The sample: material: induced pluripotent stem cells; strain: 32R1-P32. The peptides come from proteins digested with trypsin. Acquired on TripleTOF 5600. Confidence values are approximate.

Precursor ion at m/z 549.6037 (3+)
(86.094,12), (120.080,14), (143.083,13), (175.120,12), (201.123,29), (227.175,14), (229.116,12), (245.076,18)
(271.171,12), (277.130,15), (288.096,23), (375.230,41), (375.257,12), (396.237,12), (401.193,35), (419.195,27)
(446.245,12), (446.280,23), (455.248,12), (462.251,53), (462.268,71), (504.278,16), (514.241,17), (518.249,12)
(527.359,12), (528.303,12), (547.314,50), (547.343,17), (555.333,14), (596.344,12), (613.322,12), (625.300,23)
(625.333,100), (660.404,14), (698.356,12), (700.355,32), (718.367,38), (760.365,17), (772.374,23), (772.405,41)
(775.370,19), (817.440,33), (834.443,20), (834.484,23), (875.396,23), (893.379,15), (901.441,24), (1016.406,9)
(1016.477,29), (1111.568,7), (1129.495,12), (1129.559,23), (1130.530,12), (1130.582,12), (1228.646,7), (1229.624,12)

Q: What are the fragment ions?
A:
175.120	y1 +R
375.230	y3 +SL
462.268	y4 +S
625.333	y5 +Y
772.405	y6 +F
901.441	y7 +E
1016.477	y8 +D
1129.559	y9 +L
419.195	b4
271.171	y2-NH3
288.096	b3-H2O
401.193	b4-H2O
86.094	Imm-L/I
120.080	Imm-F

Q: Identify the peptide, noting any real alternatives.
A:
1. SMSLVLDEFYSSLR (prob. 0.99)

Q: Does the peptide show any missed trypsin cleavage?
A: Missed sites: 0.

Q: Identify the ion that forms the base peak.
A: Ion: y5. m/z: 625.333. Corresponds to the last 5 residues (YSSLR), charge 1+.